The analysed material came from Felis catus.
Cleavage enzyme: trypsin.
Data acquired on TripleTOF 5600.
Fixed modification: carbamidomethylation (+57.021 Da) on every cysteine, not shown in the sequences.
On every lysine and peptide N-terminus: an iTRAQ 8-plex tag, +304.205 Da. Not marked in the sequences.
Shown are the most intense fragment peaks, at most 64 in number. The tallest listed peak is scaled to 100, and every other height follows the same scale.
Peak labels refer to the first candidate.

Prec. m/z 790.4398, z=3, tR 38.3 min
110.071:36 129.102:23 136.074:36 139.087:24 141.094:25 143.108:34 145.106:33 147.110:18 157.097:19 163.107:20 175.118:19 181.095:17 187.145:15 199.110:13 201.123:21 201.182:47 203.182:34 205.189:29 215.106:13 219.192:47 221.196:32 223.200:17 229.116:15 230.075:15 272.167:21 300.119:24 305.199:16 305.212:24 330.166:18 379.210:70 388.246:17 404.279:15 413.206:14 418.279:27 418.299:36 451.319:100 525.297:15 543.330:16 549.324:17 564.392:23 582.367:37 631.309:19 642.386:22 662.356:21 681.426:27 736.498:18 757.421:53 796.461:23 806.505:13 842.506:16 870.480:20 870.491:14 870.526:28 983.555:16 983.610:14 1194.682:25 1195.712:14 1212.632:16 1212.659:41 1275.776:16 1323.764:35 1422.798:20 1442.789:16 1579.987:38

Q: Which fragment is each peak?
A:
451.319 → y1 +K
582.367 → y2 +M
681.426 → y3 +V
796.461 → y4 +D
543.330 → b2 +TH
272.167 → b2²⁺
642.386 → b3 +V
757.421 → b4 +D
379.210 → b4²⁺
870.491 → b5 +I
549.324 → b7²⁺ +LN
1212.659 → b8 +D
1442.789 → b10-H2O
842.506 → a5
330.166 → int(TLD)
110.071 → Imm-H
305.212 → tag ion

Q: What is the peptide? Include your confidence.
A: THVDILNDFTLDVMK (0.99)

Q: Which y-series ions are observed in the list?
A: y1, y2, y3 and y4.